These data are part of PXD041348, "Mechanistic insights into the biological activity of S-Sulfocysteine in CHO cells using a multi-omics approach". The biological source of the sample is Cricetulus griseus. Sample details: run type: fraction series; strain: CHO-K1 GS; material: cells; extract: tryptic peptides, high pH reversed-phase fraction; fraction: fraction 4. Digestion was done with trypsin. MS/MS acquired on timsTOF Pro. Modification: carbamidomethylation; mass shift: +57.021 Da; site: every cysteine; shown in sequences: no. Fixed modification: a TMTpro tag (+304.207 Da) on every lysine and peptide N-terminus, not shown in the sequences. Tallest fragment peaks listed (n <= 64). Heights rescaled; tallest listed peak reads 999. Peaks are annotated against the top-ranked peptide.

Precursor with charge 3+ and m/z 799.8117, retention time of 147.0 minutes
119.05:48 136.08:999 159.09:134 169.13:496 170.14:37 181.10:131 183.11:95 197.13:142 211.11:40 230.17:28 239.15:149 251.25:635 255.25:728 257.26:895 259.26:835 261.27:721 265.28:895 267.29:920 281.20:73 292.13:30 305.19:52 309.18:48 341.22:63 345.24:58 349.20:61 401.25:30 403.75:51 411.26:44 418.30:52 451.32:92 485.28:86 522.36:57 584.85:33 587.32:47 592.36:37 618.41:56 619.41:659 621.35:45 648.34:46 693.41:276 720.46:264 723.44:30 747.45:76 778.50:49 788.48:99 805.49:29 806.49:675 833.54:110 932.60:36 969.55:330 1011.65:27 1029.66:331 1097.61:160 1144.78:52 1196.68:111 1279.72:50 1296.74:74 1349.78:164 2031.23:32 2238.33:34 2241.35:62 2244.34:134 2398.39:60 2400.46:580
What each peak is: y1 +K (451.32), y2 +A (522.36), y3 +P (619.41), y4 +T (720.46), y5 +L (833.54), y6 +V (932.60), y7 +P (1029.66), b1 +I (418.30), b3 +SS (592.36), b4 +T (693.41), b5 +L (806.49), b6 +Y (969.55), b7 +Q (1097.61), b8 +V (1196.68), y7-H2O (1011.65), b5-H2O (788.48), b9-H2O (1279.72), a5 (778.50), imm. Y (136.08)
Top candidate: ISSTLYQVTAPVLTPAK [almost certain]
Mods: only the fixed ones | Precursor mass error: -1.8 ppm | Bonds covered: 14 of 16 | Protein match: Dolichyl-diphosphooligosaccharide--protein glycosyltransferase subunit KCP2 (Krtcap2, G3HC53) | Position in protein: 111-127 | Protein's organism: Cricetulus griseus | Precursor neutral mass: 2396.413 Da | Residues whose order the peaks leave open: T9-A10